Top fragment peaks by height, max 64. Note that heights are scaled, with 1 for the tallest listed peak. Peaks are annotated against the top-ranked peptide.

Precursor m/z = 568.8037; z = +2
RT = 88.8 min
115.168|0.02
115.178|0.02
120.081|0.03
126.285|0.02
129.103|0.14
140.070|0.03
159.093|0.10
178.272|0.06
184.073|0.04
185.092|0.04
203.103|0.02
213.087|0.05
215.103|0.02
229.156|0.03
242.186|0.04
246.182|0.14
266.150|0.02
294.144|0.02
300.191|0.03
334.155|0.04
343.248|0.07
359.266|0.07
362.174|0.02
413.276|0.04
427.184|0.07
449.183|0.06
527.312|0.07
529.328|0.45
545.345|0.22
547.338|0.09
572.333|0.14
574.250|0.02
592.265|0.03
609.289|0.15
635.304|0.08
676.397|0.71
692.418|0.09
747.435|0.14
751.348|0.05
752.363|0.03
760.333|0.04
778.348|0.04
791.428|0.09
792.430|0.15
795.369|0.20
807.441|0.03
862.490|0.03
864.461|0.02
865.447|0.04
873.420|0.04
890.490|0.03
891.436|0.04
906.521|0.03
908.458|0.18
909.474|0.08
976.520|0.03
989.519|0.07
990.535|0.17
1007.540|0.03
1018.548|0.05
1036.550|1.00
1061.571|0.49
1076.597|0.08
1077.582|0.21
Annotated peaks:
- 246.182: y2
- 359.266: y3
- 545.345: y4
- 692.418: y5
- 807.441: y6
- 906.521: y7
- 1007.540: y8
- 343.248: z3
- 529.328: z4
- 676.397: z5
- 791.428: z6
- 890.490: z7
- 592.265: b5
- 778.348: b6
- 891.436: b7
- 609.289: c5
- 795.369: c6
- 908.458: c7
- 1036.550: c8
- 229.156: y2-17
- 990.535: y8-17
- 792.430: z6+1
- 213.087: b2-18
- 427.184: b4-18
- 574.250: b5-18
- 760.333: b6-18
- 873.420: b7-18
- 203.103: a2
- 215.103: VD internal
- 242.186: LK internal
- 334.155: FW internal
- 362.174: VDF internal
- 449.183: DFW internal
- 120.081: imm F
- 159.093: imm W
Likeliest peptide: ETVDFWLKV
Est. probability: 99%
Not ruled out: none
Molecular formula: C55H81N11O15
Theoretical neutral mass: 1135.5914 Da
Matched intensity: 67%
Cleavages seen: 8 of 8
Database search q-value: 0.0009
Protein: Endosome/lysosome-associated apoptosis and autophagy regulator family member 2 (ELAPOR2, A8MWY0)
Protein positions: 922-930
Order not fixed by the main ion series: none

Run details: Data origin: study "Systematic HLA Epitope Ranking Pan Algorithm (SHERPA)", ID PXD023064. Sample species: Homo sapiens. No protease was added before measurement. Mass spectrometer: Orbitrap Fusion Lumos. Fragmentation method: EThcD.